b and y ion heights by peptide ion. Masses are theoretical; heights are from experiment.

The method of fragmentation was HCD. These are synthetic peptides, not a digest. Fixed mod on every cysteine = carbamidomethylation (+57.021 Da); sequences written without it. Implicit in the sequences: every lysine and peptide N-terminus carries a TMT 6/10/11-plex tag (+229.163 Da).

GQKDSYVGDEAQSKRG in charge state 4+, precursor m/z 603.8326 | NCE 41
232.140|3 "y2";287.192|8 "b1";295.203|2 "y3++";338.719|6 "y4++";373.870|1 "y8+++";386.758|6 "b3++";402.748|2 "y5++";415.250|7 "b2";438.267|57 "y6++";444.271|77 "b4++"
487.787|33 "b5++";502.788|100 "y7++";560.301|8 "y8++";569.319|47 "b6++";588.812|16 "y9++";618.853|22 "b7++";638.346|12 "y10++";647.364|13 "b8++";676.430|5 "y4";704.877|84 "b9++"
709.380|3 "y15+++";719.878|8 "y11++";727.730|5 "b14+++";763.394|31 "y12++";769.399|27 "b10++";804.917|8 "b11++";820.908|3 "y13++";875.526|2 "y6";887.535|2 "b4";1004.569|6 "y7"
1176.617|8 "y9";1275.685|3 "y10";1438.749|2 "y11"

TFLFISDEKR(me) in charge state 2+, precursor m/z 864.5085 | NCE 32
189.135|40 "y1";331.218|46 "b1";478.286|62 "b2";546.393|72 "y2";591.370|81 "b3";675.435|100 "y3";699.403|18 "y9++";738.439|52 "b4";770.445|14 "b9++";790.462|13 "y4"
851.523|30 "b5";877.494|52 "y5";938.555|13 "b6";990.578|43 "y6";1053.582|67 "b7";1137.646|52 "y7";1182.624|36 "b8";1250.731|19 "y8";1397.799|35 "y9";1539.882|12 "b9"

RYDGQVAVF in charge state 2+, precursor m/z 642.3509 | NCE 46
166.086|24 "y1";265.155|6 "y2";361.195|34 "b4++";386.271|21 "b1";425.224|100 "b5++";435.260|1 "y4";474.759|18 "b6++";549.335|7 "b2";664.362|68 "b3";721.383|60 "b4"
849.442|85 "b5";948.510|15 "b6";1019.547|4 "b7"